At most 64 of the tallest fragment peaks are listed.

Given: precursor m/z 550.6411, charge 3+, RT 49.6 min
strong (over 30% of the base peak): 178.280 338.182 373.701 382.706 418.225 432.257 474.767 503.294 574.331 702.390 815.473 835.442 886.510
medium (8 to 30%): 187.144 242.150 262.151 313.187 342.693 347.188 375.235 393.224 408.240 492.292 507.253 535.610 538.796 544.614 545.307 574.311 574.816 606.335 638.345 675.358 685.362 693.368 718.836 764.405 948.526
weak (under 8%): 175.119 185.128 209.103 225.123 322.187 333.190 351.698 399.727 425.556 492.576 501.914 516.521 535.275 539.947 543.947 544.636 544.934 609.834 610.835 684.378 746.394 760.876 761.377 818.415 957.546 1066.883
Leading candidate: HAIAVNSAALQAAGISR
Match confidence: 0.99
Calculated monoisotopic mass: 1648.9009 Da; Error: +0.3 ppm; Intensity explained: 80%; Order not fixed by the main ion series: H1-A2
What each peak is:
| m/z | ion |
|---|---|
| 835.442 | b9 |
| 702.390 | y7 |
| 574.331 | y6 |
| 432.257 | y4 |
| 503.294 | y5 |
| 373.701 | b8-H2O(2+) |
| 418.225 | b9(2+) |
| 474.767 | b10(2+) |
| 815.473 | y8 |
| 338.182 | b7-H2O(2+) |
| 382.706 | b8(2+) |
| 886.510 | y9 |
| 262.151 | y2 |
| 764.405 | b8 |
| 347.188 | b7(2+) |
| 948.526 | b10 |
| 242.150 | internal LQ |
| 538.796 | b11(2+) |
| 375.235 | y3 |
| 693.368 | b7 |
| 492.292 | b5 |
| 574.311 | b12(2+) |
| 342.693 | y7-H2O(2+) |
| 408.240 | y8(2+) |
| 675.358 | b7-H2O |
| 685.362 | y7-NH3 |
| 393.224 | b4 |
| 606.335 | b6 |
| 638.345 | b14(2+) |
| 313.187 | internal ALQ |
| 746.394 | b8-H2O |
| 957.546 | y10 |
| 322.187 | b3 |
| 351.698 | y7(2+) |
| 544.636 | prec-H2O(3+) |
| 684.378 | y7-H2O |
| 185.128 | internal AI |
| 209.103 | b2 |
| 175.119 | y1 |
| 399.727 | y8-NH3(2+) |
| 609.834 | b13(2+) |
| 818.415 | b9-NH3 |

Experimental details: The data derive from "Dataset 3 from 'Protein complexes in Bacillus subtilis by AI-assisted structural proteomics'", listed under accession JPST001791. The biological material was derived from Bacillus subtilis subsp. subtilis str. 168. The sample: strain: 168; material: cells, soluble proteome; treatment: in-cell crosslinking with DSSO; extract: crosslinked peptides enriched by cation exchange and size exclusion chromatography. Cleavage enzyme: trypsin. The peptides were measured on Orbitrap Fusion Lumos.